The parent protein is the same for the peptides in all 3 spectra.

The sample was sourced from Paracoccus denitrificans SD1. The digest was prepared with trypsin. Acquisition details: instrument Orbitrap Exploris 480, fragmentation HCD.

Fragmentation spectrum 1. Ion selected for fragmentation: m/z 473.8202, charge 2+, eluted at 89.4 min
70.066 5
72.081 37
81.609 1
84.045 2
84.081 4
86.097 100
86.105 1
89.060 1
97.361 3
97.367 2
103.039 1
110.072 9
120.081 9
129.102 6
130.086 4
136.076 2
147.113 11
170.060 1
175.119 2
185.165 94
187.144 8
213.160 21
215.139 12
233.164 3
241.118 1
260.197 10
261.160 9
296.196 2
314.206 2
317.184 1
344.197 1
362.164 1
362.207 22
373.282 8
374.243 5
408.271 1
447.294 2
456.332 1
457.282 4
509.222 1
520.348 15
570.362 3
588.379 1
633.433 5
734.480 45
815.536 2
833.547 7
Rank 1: LVTIFLLK
Assignment confidence: 99%
Next best: none close
Marked peaks:
70.066 5 unassigned
72.081 37 imm(V)
81.609 1 unassigned
84.045 2 unassigned
84.081 4 imm(K-NH3)
86.097 100 imm(L/I)
86.105 1 unassigned
89.060 1 unassigned
97.361 3 unassigned
97.367 2 unassigned
103.039 1 unassigned
110.072 9 unassigned
120.081 9 imm(F)
129.102 6 y1-H2O
130.086 4 y1-NH3
136.076 2 unassigned
147.113 11 y1
170.060 1 unassigned
175.119 2 unassigned
185.165 94 a2
187.144 8 internal TI-CO
213.160 21 b2
215.139 12 internal TI
233.164 3 internal IF-CO
241.118 1 unassigned
260.197 10 y2
261.160 9 internal IF
296.196 2 b3-H2O
314.206 2 b3
317.184 1 unassigned
344.197 1 internal TIF-H2O
362.164 1 unassigned
362.207 22 internal TIF
373.282 8 y3
374.243 5 internal IFL
408.271 1 y7-H2O(2+)
447.294 2 unassigned
456.332 1 unassigned
457.282 4 unassigned
509.222 1 unassigned
520.348 15 y4
570.362 3 unassigned
588.379 1 unassigned
633.433 5 y5
734.480 45 y6
815.536 2 y7-H2O
833.547 7 y7

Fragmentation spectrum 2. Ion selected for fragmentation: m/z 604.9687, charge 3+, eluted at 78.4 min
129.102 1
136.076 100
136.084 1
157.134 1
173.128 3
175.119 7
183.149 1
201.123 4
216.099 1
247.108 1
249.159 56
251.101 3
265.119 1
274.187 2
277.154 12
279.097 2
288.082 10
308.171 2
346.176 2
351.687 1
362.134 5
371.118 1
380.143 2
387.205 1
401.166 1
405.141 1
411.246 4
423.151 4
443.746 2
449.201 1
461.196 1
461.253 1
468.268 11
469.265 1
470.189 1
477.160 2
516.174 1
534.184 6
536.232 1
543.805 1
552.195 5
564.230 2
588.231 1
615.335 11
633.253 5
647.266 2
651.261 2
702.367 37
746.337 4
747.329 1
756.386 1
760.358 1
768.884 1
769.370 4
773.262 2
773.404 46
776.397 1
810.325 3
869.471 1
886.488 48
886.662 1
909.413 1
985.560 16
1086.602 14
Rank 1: YLGDDYTVLASFGHVR
Assignment confidence: 99%
Next best: none close
Marked peaks:
129.102 1 unassigned
136.076 100 imm(Y)
136.084 1 unassigned
157.134 1 unassigned
173.128 3 internal TV-CO
175.119 7 y1
183.149 1 unassigned
201.123 4 internal TV
216.099 1 unassigned
247.108 1 internal YT-H2O
249.159 56 a2
251.101 3 internal DY-CO
265.119 1 internal YT
274.187 2 y2
277.154 12 b2
279.097 2 internal DY
288.082 10 internal GDD
308.171 2 y5(2+)
346.176 2 unassigned
351.687 1 y6(2+)
362.134 5 internal DYT-H2O
371.118 1 unassigned
380.143 2 internal DYT
387.205 1 y7(2+)
401.166 1 internal LGDD
405.141 1 unassigned
411.246 4 y3
423.151 4 unassigned
443.746 2 y8(2+)
449.201 1 b4
461.196 1 unassigned
461.253 1 unassigned
468.268 11 y4
469.265 1 unassigned
470.189 1 unassigned
477.160 2 unassigned
516.174 1 unassigned
534.184 6 unassigned
536.232 1 a5
543.805 1 y10(2+)
552.195 5 unassigned
564.230 2 b5
588.231 1 unassigned
615.335 11 y5
633.253 5 unassigned
647.266 2 unassigned
651.261 2 unassigned
702.367 37 y6
746.337 4 unassigned
747.329 1 unassigned
756.386 1 unassigned
760.358 1 y14-NH3(2+)
768.884 1 unassigned
769.370 4 unassigned
773.262 2 unassigned
773.404 46 y7
776.397 1 unassigned
810.325 3 b7-H2O
869.471 1 unassigned
886.488 48 y8
886.662 1 unassigned
909.413 1 unassigned
985.560 16 y9
1086.602 14 y10

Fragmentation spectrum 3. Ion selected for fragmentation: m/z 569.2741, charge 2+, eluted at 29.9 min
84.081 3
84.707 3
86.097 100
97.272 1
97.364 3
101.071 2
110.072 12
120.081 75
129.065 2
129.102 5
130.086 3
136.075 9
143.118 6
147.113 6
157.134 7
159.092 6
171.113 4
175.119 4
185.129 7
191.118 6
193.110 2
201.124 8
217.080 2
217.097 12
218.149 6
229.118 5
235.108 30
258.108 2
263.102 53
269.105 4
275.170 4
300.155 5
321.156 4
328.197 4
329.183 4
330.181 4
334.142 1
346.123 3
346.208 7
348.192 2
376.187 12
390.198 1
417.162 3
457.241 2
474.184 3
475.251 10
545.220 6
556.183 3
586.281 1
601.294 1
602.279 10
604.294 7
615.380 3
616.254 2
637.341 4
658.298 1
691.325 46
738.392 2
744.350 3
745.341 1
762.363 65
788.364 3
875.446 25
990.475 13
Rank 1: FDIASEEQAK
Assignment confidence: 99%
Next best: none close
Marked peaks:
84.081 3 imm(K-NH3)
84.707 3 unassigned
86.097 100 imm(L/I)
97.272 1 unassigned
97.364 3 unassigned
101.071 2 imm(Q)
110.072 12 unassigned
120.081 75 imm(F)
129.065 2 unassigned
129.102 5 y1-H2O
130.086 3 y1-NH3
136.075 9 unassigned
143.118 6 unassigned
147.113 6 y1
157.134 7 internal IA-CO
159.092 6 unassigned
171.113 4 unassigned
175.119 4 unassigned
185.129 7 internal IA
191.118 6 unassigned
193.110 2 unassigned
201.124 8 y2-NH3
217.080 2 internal SE
217.097 12 unassigned
218.149 6 y2
229.118 5 internal DI
235.108 30 a2
258.108 2 internal EQ
263.102 53 b2
269.105 4 unassigned
275.170 4 unassigned
300.155 5 internal DIA
321.156 4 unassigned
328.197 4 y3-H2O
329.183 4 y3-NH3
330.181 4 unassigned
334.142 1 unassigned
346.123 3 internal SEE
346.208 7 y3
348.192 2 a3
376.187 12 b3
390.198 1 unassigned
417.162 3 internal ASEE
457.241 2 y4-H2O
474.184 3 internal SEEQ
475.251 10 y4
545.220 6 unassigned
556.183 3 unassigned
586.281 1 y5-H2O
601.294 1 unassigned
602.279 10 unassigned
604.294 7 y5
615.380 3 unassigned
616.254 2 unassigned
637.341 4 unassigned
658.298 1 unassigned
691.325 46 y6
738.392 2 unassigned
744.350 3 y7-H2O
745.341 1 y7-NH3
762.363 65 y7
788.364 3 unassigned
875.446 25 y8
990.475 13 y9

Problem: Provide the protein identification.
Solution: DNA topoisomerase 1 (topA, A1AZS7).

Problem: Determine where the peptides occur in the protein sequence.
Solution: YLGDDYTVLASFGHVR (18-33), FDIASEEQAK (221-230), LVTIFLLK (506-513).

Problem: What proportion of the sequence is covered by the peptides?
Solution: The peptides cover 34 of the 851 residues, i.e. 4%.